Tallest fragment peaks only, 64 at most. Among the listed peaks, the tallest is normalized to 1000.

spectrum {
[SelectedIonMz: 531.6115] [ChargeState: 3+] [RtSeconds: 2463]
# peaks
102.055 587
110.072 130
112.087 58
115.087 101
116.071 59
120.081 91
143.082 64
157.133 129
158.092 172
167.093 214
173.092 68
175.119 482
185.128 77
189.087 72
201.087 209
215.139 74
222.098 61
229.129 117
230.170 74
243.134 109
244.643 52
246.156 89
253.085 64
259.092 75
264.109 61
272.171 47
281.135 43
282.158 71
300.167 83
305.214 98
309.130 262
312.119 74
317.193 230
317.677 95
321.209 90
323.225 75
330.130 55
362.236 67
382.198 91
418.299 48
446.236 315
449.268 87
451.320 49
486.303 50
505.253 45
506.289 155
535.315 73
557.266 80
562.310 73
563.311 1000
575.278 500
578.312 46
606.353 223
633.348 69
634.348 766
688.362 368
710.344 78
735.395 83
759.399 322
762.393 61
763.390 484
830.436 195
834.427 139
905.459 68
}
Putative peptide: [+304.2071]-GSGGAEAALEEAAR
Estimated probability: 99%
Other contenders: none in contention
Formula: C59[13C]7H110N18[15N]2O25
Precursor mass error: +0.0 ppm
Explained intensity: 78%
From protein: Metallo-beta-lactamase domain-containing protein 1 (MBLAC1, A4D2B0)
Neutral mass: 1591.813 Da
Residues the ladder does not order: none
Matched peaks:
imm E 102.06
imm R-NH3 112.09
int. AA-CO 115.09
int. AA 143.08
int. AL-CO 157.13
y1-NH3 158.09
int. AE-CO 173.09
y1 175.12
int. AL 185.13
int. AE 201.09
int. LE-CO 215.14
y2-NH3 229.13
int. LE 243.13
y2 246.16
int. EE 259.09
y3-NH3 300.17
whole tag 305.21
int. EEA-H2O 312.12
y3 317.19
int. EEA 330.13
b1 362.24
y4 446.24
b2 449.27
b3 506.29
a4 535.32
y5-H2O 557.27
b4 563.31
y5 575.28
a5 606.35
b5 634.35
y6 688.36
a6 735.40
y7 759.40
b6 763.39
y8 830.44
b7 834.43
b8 905.46

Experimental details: Sampled organism(s): Homo sapiens. Experimental condition: strain: PC3; fraction: 18. Protein cleavage by trypsin. Precursors were fragmented using HCD; instrument: Q Exactive.